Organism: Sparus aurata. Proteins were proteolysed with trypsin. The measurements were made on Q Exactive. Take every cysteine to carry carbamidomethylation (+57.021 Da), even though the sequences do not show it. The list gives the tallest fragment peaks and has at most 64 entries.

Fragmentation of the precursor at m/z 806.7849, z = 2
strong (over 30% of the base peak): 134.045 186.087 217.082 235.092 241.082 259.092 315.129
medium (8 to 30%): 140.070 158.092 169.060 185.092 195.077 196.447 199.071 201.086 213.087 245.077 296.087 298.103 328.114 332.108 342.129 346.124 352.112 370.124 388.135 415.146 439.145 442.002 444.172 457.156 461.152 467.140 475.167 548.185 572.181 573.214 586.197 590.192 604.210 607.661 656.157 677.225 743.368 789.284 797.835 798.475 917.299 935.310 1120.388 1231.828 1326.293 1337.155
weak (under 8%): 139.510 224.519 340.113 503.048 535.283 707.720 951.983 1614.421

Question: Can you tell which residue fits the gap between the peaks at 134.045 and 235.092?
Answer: The two peaks differ by 101.047; this matches threonine (T), residue mass 101.048.

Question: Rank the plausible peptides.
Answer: {"NAEEESESDEEETD": "confident, 99%"}

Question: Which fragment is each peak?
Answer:
134.05,y1
158.09,a2
169.06,b2-NH3
186.09,b2
201.09,int(AE)
217.08,y2-H2O
235.09,y2
241.08,int(EE-H2O)
245.08,int(DE)
259.09,int(EE)
298.10,b3-NH3
315.13,b3
332.11,int(ESD)
346.12,y3-H2O
370.12,int(EEE-H2O)
388.14,int(EEE)
444.17,b4
461.15,int(ESDE)
475.17,y4-H2O
573.21,b5
604.21,y5-H2O
789.28,b7
935.31,y8-H2O
1120.39,b10

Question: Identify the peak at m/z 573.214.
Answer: The peak at m/z 573.214 comes from b5, that is, the first 5 residues (NAEEE), charge 1+.